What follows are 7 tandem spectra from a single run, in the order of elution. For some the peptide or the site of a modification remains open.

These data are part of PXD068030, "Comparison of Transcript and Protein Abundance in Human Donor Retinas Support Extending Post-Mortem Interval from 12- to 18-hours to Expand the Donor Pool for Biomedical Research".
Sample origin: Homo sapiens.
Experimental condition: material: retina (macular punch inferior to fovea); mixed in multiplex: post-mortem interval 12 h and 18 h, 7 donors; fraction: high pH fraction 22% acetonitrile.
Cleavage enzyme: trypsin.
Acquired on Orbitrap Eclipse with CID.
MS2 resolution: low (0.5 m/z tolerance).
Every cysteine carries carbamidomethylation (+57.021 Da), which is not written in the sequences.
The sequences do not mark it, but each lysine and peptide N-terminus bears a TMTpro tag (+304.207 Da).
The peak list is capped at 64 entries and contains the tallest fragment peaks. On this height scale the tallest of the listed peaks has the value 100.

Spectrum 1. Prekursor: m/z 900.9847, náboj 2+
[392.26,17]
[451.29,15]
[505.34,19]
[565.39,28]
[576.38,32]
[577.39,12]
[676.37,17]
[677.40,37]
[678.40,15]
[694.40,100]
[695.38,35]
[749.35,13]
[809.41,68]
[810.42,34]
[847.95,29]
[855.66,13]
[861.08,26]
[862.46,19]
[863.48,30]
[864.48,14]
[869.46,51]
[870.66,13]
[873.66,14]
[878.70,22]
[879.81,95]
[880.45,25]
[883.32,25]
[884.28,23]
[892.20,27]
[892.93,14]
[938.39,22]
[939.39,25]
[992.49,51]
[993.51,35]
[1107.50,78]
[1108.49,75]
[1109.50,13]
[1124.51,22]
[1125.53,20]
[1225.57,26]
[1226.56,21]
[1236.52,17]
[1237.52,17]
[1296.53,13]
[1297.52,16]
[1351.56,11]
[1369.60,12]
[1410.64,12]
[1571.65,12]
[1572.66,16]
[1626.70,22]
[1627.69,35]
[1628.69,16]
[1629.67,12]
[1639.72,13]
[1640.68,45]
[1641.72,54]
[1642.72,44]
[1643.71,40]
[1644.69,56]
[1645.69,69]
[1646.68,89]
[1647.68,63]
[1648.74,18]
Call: SLATWEN(+0.98)ENK, 99%
Elemental formula: C67[13C]14H127N15[15N]4O26
Residues whose order the peaks leave open: none
What each peak is: {"y1": 451.29, "y2": 565.39, "y3": 694.40, "y4": 809.41, "y5": 938.39, "y6": 1124.51, "y7": 1225.57, "y8": 1296.53, "b1": 392.26, "b2": 505.34, "b3": 576.38, "b4": 677.40, "b5": 863.48, "b6": 992.49, "b7": 1107.50, "b8": 1236.52, "y3-18": 676.37, "precursor-18(2+)": 892.20, "b3 M+1": 577.39, "b4 M+1": 678.40, "y3 M+1": 695.38, "y4 M+1": 810.42, "b5 M+1": 864.48, "b6 M+1": 993.51, "y7 M+1": 1226.56}

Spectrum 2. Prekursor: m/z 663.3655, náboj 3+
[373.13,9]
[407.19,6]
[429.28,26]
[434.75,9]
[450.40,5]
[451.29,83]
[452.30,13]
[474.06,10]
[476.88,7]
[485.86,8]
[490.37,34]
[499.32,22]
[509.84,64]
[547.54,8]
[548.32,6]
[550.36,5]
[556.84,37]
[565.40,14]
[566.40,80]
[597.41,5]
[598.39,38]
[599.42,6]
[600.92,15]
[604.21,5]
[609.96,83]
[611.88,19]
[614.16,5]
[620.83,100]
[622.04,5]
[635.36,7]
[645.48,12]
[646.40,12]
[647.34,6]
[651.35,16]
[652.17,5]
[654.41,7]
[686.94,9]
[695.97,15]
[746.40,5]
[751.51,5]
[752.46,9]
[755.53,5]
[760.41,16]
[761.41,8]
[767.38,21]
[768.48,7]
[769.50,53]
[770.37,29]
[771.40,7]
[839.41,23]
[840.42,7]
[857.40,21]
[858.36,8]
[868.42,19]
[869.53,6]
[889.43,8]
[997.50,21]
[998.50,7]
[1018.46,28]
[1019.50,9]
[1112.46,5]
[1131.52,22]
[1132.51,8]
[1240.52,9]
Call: LEVDQELSN(+0.98)GFK, 95%
Elemental formula: C76[13C]14H144N16[15N]4O29
Residues whose order the peaks leave open: L1-V3, D4-Q5, N9-G10
What each peak is: {"y1": 451.29, "y2": 598.39, "y4": 770.37, "y5": 857.40, "y5(2+)": 429.28, "y6(2+)": 485.86, "y7(2+)": 550.36, "b3": 646.40, "b5": 889.43, "b6": 1018.46, "b6(2+)": 509.84, "b7": 1131.52, "b7(2+)": 566.40, "b8(2+)": 609.96, "b10(2+)": 695.97, "b11(2+)": 769.50, "y4-18": 752.46, "y5-18": 839.41, "b8-18(2+)": 600.92, "b10-18(2+)": 686.94, "b11-18(2+)": 760.41, "y1 M+1": 452.30, "y2 M+1": 599.42, "b3 M+1": 647.34, "y4 M+1": 771.40, "y5 M+1": 858.36, "b6 M+1": 1019.50, "b7 M+1": 1132.51}

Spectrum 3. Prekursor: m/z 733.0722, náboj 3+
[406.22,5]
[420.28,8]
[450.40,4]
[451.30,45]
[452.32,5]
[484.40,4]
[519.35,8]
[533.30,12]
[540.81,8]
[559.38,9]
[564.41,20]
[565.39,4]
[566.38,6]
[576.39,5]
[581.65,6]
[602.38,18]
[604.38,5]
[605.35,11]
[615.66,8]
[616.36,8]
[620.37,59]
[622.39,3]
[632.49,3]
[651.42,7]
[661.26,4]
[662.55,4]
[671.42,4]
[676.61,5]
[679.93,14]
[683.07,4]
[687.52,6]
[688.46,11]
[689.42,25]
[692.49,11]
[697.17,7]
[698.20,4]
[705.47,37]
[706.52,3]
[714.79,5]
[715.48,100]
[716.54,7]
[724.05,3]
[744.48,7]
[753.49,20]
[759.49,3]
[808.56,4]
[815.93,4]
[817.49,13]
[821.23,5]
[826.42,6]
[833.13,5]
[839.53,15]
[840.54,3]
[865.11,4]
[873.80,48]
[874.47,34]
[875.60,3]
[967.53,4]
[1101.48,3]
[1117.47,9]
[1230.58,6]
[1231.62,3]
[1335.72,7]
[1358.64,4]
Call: DIPN(+0.98)ENELQFQIK, 80%
What each peak is: {"y1": 451.30, "y2": 564.41, "y3": 692.49, "y4": 839.53, "y5": 967.53, "y5(2+)": 484.40, "y6(2+)": 540.81, "y7(2+)": 605.35, "y8(2+)": 662.55, "y11(2+)": 833.13, "b1": 420.28, "b2": 533.30, "b5": 874.47, "b7": 1117.47, "b7(2+)": 559.38, "b8": 1230.58, "b9": 1358.64, "b9(2+)": 679.93, "b10(2+)": 753.49, "b11(2+)": 817.49, "b12(2+)": 873.80, "a3": 602.38, "y1 M+1": 452.32, "y2 M+1": 565.39, "y4 M+1": 840.54, "b5 M+1": 875.60, "b8 M+1": 1231.62}

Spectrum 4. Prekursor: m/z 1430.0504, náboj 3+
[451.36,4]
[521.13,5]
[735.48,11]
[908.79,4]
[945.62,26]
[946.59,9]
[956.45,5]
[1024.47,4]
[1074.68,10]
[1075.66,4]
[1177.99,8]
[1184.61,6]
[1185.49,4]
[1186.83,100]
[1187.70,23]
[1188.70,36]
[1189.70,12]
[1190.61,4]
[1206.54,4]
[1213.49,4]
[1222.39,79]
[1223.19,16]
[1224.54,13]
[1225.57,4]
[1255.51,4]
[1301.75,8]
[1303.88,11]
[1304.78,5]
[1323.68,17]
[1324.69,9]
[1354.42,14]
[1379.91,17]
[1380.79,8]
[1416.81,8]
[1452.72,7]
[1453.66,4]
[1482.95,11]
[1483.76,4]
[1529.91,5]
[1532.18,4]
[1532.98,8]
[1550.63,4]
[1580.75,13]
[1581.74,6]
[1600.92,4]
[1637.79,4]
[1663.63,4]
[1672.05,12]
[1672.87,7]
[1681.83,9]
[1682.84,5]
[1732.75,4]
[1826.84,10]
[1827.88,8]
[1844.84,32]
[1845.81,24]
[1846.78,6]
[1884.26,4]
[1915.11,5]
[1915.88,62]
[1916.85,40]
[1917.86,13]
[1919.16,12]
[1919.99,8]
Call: AECTEESIVEQTYAPAECVSQAIDINEPIGNLK as its M+1 isotope, 98%
Elemental formula: C171[13C]14H298N42[15N]4O65S2
Residues whose order the peaks leave open: A1-E6, S7-I8, P15-C18, V19-Q21, P28-I29, G30-L32
What each peak is: {"y1": 451.36, "y4": 735.48, "y6": 945.62, "y7": 1074.68, "y8": 1188.70, "y9": 1301.75, "y10": 1416.81, "y11": 1529.91, "y12": 1600.92, "y15": 1915.11, "y19(2+)": 1186.83, "y20(2+)": 1222.39, "y21(2+)": 1303.88, "y22(2+)": 1354.42, "y24(2+)": 1482.95, "y25(2+)": 1532.18, "b6": 1024.47, "b8": 1224.54, "b9": 1323.68, "b10": 1452.72, "b11": 1580.75, "b12": 1681.83, "b13": 1844.84, "b14": 1915.88, "b22(2+)": 1379.91, "b27(2+)": 1672.05, "b32(2+)": 1919.16, "b8-18": 1206.54, "b13-18": 1826.84, "y6 M+1": 946.59, "y7 M+1": 1075.66, "y8 M+1": 1189.70, "b8 M+1": 1225.57, "b9 M+1": 1324.69, "b10 M+1": 1453.66, "b11 M+1": 1581.74, "b12 M+1": 1682.84, "b13 M+1": 1845.81, "b14 M+1": 1916.85}

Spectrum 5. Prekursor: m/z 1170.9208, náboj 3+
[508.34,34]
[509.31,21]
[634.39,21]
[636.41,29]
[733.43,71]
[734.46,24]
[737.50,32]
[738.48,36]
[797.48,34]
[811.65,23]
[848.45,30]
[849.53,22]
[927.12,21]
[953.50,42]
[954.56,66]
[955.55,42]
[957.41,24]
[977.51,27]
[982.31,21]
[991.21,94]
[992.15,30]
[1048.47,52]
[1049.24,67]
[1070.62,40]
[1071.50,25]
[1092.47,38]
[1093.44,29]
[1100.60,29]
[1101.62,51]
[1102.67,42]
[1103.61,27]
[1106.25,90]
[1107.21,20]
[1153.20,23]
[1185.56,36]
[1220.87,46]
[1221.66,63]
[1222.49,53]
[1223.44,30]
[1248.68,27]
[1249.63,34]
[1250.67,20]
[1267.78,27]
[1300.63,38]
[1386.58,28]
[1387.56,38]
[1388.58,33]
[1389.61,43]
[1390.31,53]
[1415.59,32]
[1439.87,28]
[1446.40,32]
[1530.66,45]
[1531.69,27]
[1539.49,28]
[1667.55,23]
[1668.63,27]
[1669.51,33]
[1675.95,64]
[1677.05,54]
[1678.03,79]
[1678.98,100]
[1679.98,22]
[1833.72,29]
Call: ETVYCLN(+0.98)DDDETEVLKEDIIQGFR, 95%
Elemental formula: C140[13C]14H242N32[15N]4O54S
Residues whose order the peaks leave open: T2-V3, E11-E13, V14-K16, I20-F23
What each peak is: {"y6": 733.43, "y7": 848.45, "y8": 977.51, "y11(2+)": 811.65, "y14(2+)": 991.21, "y15(2+)": 1048.47, "y16(2+)": 1106.25, "y23(2+)": 1539.49, "b3": 634.39, "b4": 797.48, "b5": 957.41, "b6": 1070.62, "b7": 1185.56, "b8": 1300.63, "b9": 1415.59, "b10": 1530.66, "b16(2+)": 1267.78, "b18(2+)": 1389.61, "b19(2+)": 1446.40, "b23(2+)": 1668.63, "y14-18(2+)": 982.31, "y6 M+1": 734.46, "b6 M+1": 1071.50, "b10 M+1": 1531.69}

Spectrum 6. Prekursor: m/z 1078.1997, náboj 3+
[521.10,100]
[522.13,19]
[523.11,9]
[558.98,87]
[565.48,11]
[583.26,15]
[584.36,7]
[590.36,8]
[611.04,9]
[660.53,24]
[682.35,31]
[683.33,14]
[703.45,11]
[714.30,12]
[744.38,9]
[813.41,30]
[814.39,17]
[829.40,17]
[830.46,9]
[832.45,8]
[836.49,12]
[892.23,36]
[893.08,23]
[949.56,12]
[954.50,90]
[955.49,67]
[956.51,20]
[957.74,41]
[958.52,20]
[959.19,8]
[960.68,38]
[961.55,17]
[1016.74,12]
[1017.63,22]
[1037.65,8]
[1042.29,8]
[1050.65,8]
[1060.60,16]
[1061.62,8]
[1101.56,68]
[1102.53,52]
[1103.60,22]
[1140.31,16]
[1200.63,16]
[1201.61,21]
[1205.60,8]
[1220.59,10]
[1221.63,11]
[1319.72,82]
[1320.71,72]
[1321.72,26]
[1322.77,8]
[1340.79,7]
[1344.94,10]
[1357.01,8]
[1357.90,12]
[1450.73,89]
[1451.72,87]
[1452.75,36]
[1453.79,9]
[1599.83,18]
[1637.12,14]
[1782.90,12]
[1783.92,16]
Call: DAVLEDCLVMPDQEIVFPLDM(+15.99)GIVGH, 85%
Elemental formula: C136[13C]7H227N31[15N]2O45S3
Residues whose order the peaks leave open: D1-V3, D6-L8, P11-E14, P18-L19, D20-H26
What each peak is: {"y7": 744.38, "y9": 954.50, "y10": 1101.56, "y11": 1200.63, "y16": 1782.90, "y16(2+)": 892.23, "y17(2+)": 957.74, "b3": 590.36, "b4": 703.45, "b5": 832.45, "b8": 1220.59, "b9": 1319.72, "b9(2+)": 660.53, "b10": 1450.73, "b14(2+)": 960.68, "b17(2+)": 1140.31, "y9 M+1": 955.49, "y10 M+1": 1102.53, "b9 M+1": 1320.71, "b10 M+1": 1451.72, "y16 M+1": 1783.92}

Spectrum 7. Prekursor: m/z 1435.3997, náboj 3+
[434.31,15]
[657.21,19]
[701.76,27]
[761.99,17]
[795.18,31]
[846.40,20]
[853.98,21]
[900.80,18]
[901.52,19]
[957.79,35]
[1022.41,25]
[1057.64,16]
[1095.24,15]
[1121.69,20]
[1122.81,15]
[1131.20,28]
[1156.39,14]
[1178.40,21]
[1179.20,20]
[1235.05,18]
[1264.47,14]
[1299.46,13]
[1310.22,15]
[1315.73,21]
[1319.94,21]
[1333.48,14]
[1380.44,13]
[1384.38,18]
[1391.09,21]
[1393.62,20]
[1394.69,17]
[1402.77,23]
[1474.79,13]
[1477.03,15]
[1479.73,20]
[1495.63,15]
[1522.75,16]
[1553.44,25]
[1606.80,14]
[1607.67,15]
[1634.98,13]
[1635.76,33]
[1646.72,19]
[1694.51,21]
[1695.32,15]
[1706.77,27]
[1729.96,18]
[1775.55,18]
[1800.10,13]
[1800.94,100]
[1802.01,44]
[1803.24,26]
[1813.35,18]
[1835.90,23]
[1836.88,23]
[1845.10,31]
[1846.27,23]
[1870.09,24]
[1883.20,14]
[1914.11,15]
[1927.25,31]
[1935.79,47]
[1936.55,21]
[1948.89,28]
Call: EPWECEEEELAEILQAELPDADKYEINK as its M+1 isotope, 99%
Elemental formula: C172[13C]21H299N37[15N]6O64S
Residues whose order the peaks leave open: P2-E4, C5-E7, P19-D20, A21-D22, K23-E25
What each peak is: {"y6": 1402.77, "y8(2+)": 795.18, "y10": 1800.94, "y11": 1914.11, "y11(2+)": 957.79, "y13(2+)": 1057.64, "y14(2+)": 1121.69, "y15(2+)": 1178.40, "y16(2+)": 1235.05, "y17(2+)": 1299.46, "y27(2+)": 1935.79, "b1": 434.31, "b4": 846.40, "b7": 1264.47, "b9": 1522.75, "b9(2+)": 761.99, "b10": 1635.76, "b11": 1706.77, "b12": 1835.90, "b13": 1948.89, "b16(2+)": 1131.20, "b25(2+)": 1813.35, "b26(2+)": 1870.09, "b27(2+)": 1927.25, "y12(2+) or b14-18(2+)": 1022.41, "b8 or b21(2+)": 1393.62, "y10 M+1": 1802.01, "b12 M+1": 1836.88}